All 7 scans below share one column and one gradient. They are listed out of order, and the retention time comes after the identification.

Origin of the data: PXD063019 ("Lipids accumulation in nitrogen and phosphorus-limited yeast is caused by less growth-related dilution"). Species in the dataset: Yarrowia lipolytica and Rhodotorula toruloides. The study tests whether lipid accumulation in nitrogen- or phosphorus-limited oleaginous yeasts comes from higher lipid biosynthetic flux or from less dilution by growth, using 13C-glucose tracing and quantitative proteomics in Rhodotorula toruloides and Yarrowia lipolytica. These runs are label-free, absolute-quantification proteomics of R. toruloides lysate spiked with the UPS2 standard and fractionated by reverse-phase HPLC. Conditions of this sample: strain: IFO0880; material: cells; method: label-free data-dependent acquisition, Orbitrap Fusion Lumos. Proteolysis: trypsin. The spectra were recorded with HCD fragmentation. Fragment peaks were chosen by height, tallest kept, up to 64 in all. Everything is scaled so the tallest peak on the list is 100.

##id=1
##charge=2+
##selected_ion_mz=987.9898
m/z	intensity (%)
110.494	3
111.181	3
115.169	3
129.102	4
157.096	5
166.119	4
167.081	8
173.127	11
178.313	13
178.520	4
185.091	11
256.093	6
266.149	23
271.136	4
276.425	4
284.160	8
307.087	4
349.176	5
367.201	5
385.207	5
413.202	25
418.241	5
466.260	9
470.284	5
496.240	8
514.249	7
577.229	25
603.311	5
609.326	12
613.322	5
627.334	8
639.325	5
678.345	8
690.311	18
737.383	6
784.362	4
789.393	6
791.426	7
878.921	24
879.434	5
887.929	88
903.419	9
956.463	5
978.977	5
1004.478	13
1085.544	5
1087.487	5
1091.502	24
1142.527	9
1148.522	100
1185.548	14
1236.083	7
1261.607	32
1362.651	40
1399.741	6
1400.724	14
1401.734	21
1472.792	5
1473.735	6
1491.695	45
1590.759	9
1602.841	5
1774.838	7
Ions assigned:
- y3 +SDK, 349.176
- y4 +C[+125.0477], 577.229
- y5 +I, 690.311
- y7 +NV, 903.419
- y8 +T, 1004.478
- y9 +S, 1091.502
- y10 +G, 1148.522
- y11 +L, 1261.607
- y12 +T, 1362.651
- y13 +E, 1491.695
- y14 +V, 1590.759
- y16 +PS, 1774.838
- y16++, 887.929
- b4, 385.207
- b6 +VE, 613.322
- y1-H2O, 129.102
- y16-H2O++, 878.921
- b4-H2O, 367.201
- b5-H2O, 466.260
- a2, 173.127
- parent-H2O++, 978.977
- internal-PS-CO, 157.096
- internal-PS-H2O, 167.081
- internal-PS, 185.091
- internal-PSV-H2O, 266.149
- internal-PSV, 284.160
- internal-PSVE, 413.202
- internal-PSVET, 514.249
- internal-PSVETL, 627.334
Best candidate: SLPSVETLGSTNVIC[+125.0477]SDK [confident]
tR = 74.1 min

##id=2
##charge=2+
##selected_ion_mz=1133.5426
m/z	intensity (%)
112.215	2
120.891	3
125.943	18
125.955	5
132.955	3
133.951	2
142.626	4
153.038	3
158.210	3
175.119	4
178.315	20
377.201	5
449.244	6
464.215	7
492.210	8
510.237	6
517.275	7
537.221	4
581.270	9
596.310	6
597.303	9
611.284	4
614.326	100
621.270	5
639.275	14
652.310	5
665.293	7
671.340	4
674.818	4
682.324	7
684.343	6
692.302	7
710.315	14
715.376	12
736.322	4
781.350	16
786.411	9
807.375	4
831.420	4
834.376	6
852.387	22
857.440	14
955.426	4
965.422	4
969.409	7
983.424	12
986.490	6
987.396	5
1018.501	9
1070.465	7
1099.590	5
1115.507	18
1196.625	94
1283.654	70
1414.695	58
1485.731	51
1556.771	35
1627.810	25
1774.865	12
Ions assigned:
- y1 +R, 175.119
- y5, 517.275
- y6 +P, 614.326
- y7 +T, 715.376
- y8 +A, 786.411
- y9 +A, 857.440
- y10 +E, 986.490
- y12 +PI, 1196.625
- y13 +S, 1283.654
- y14 +M, 1414.695
- y15 +A, 1485.731
- y16 +A, 1556.771
- y17 +A, 1627.810
- y18 +F, 1774.865
- b5, 492.210
- b6 +F, 639.275
- b7 +A, 710.315
- b8 +A, 781.350
- b9 +A, 852.387
- b10 +M, 983.424
- b11 +S, 1070.465
- y6-H2O, 596.310
- y6-NH3, 597.303
- b6-H2O, 621.270
- b7-H2O, 692.302
- b9-H2O, 834.376
- b10-H2O, 965.422
- a5, 464.215
- a6, 611.284
- a10, 955.426
Best candidate: AAEGYFAAAMSPIEAATPPSSAR [confident]
tR = 75.2 min

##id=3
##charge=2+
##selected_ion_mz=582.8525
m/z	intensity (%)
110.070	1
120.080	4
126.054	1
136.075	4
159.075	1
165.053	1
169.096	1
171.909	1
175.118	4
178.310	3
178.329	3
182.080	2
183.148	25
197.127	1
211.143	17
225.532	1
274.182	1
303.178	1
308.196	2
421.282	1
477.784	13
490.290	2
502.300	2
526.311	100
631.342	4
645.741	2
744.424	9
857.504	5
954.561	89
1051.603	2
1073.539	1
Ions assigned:
- y1 +R, 175.118
- y2 +V, 274.182
- y4 +EV, 502.300
- y5 +E, 631.342
- y6 +L, 744.424
- y7 +L, 857.504
- y8 +P, 954.561
- y8++, 477.784
- y9 +P, 1051.603
- y9++, 526.311
- b2 +LP, 211.143
- b3 +P, 308.196
- b4 +L, 421.282
- a2, 183.148
Best candidate: LPPLLEEVVR [confident]
tR = 81.9 min

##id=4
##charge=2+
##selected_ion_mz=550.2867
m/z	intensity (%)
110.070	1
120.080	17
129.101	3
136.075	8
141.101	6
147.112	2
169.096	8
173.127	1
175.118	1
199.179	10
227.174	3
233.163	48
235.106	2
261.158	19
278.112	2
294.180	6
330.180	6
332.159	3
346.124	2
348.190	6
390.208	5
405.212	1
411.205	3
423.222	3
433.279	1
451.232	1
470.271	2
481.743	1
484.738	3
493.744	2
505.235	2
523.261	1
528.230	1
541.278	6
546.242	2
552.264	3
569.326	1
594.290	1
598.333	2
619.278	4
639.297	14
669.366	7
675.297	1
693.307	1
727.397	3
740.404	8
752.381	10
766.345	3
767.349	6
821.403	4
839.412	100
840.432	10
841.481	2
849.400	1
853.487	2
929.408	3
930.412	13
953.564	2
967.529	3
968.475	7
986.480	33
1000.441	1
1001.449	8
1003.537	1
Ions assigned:
- y1 +K, 147.112
- y2 +F, 294.180
- y3 +E, 423.222
- y4 +E, 552.264
- y5 +S, 639.297
- y6 +L, 752.381
- y7 +S, 839.412
- y8 +F, 986.480
- y8++, 493.744
- b2 +IF, 261.158
- b3 +S, 348.190
- y1-H2O, 129.101
- y3-H2O, 405.212
- y7-H2O, 821.403
- y7-H2O++, 411.205
- y8-H2O, 968.475
- y8-H2O++, 484.738
- b3-H2O, 330.180
- a2, 233.163
- parent-H2O++, 541.278
- internal-FS, 235.106
- internal-SEE, 346.124
- F immonium, 120.080
Best candidate: IFSLSEEFK [confident]
tR = 65.2 min

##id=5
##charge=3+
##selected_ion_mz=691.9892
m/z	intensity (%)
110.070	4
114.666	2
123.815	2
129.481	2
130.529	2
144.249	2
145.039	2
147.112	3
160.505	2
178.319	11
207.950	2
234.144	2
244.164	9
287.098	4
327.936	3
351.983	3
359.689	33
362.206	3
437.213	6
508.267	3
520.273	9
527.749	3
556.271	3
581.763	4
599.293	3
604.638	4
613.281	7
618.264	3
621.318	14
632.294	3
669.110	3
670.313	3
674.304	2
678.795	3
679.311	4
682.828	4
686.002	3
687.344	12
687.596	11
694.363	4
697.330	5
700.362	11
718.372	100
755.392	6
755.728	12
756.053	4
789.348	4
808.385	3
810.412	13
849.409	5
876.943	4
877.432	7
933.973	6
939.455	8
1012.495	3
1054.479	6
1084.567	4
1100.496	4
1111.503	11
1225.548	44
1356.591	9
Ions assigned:
- y1 +K, 147.112
- y2 +S, 234.144
- y3 +Q, 362.206
- y5 +GT, 520.273
- y6 +T, 621.318
- y7 +P, 718.372
- y7++, 359.689
- y8 +M, 849.409
- b4, 437.213
- b6 +PY, 697.330
- b7 +I, 810.412
- b8 +E, 939.455
- b9 +D, 1054.479
- b9++, 527.749
- b10 +G, 1111.503
- b11 +N, 1225.548
- b11++, 613.281
- b12 +M, 1356.591
- b12++, 678.795
- y7-H2O, 700.362
- b6-H2O, 679.311
- internal-DGN, 287.098
- H immonium, 110.070
Best candidate: ADLHPYIEDGNMPTGTQSK [confident]
tR = 46.4 min

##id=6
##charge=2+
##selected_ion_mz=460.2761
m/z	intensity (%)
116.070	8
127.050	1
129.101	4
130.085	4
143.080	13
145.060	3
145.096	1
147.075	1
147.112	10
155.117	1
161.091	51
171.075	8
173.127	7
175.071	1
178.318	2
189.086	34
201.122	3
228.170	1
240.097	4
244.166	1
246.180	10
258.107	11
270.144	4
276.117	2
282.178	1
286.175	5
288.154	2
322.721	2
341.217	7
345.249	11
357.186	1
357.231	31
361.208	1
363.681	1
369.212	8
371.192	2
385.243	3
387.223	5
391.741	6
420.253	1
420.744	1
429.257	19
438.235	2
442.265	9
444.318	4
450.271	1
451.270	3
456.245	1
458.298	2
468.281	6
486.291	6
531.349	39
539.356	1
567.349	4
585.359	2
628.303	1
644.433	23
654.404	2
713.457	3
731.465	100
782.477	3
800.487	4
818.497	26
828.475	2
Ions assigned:
- y1 +K, 147.112
- y2 +V, 246.180
- y3 +V, 345.249
- y4 +V, 444.318
- y5 +S, 531.349
- y6 +I, 644.433
- y6++, 322.721
- y7 +S, 731.465
- y8 +S, 818.497
- b2 +TS, 189.086
- b3 +S, 276.117
- y1-H2O, 129.101
- y1-NH3, 130.085
- y2-H2O, 228.170
- y7-H2O, 713.457
- y7-H2O++, 357.231
- y8-H2O, 800.487
- b2-H2O, 171.075
- b3-H2O, 258.107
- b4-H2O, 371.192
- a2, 161.091
- parent-H2O++, 451.270
- internal-SS-CO, 147.075
- internal-SI-CO, 173.127
- internal-SS, 175.071
- internal-SI, 201.122
- internal-SSI-H2O, 270.144
- internal-SVV, 286.175
- internal-SSI, 288.154
- internal-SVVV, 385.243
- internal-SISV, 387.223
Best candidate: TSSISVVVK [confident]
tR = 39.1 min

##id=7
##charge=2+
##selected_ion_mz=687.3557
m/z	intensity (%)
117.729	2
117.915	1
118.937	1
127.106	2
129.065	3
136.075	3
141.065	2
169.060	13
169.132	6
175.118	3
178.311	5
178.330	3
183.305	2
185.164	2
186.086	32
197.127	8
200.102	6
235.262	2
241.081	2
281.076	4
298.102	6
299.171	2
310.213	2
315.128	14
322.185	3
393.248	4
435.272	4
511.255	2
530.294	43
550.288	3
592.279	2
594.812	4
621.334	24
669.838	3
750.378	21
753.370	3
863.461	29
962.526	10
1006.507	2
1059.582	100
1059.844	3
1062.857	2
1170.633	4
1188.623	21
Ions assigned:
- y1 +R, 175.118
- y2 +F, 322.185
- y3 +L, 435.272
- y5 +GE, 621.334
- y6 +E, 750.378
- y7 +L, 863.461
- y8 +V, 962.526
- y9 +P, 1059.582
- y9++, 530.294
- y10 +E, 1188.623
- y10++, 594.812
- b2 +GQ, 186.086
- b3 +E, 315.128
- b5 +PV, 511.255
- b7 +LE, 753.370
- y10-H2O, 1170.633
- b2-NH3, 169.060
- b3-NH3, 298.102
- internal-PV-CO, 169.132
- internal-PV, 197.127
- internal-PVL, 310.213
Best candidate: GQEPVLEGELFR [confident]
tR = 66.6 min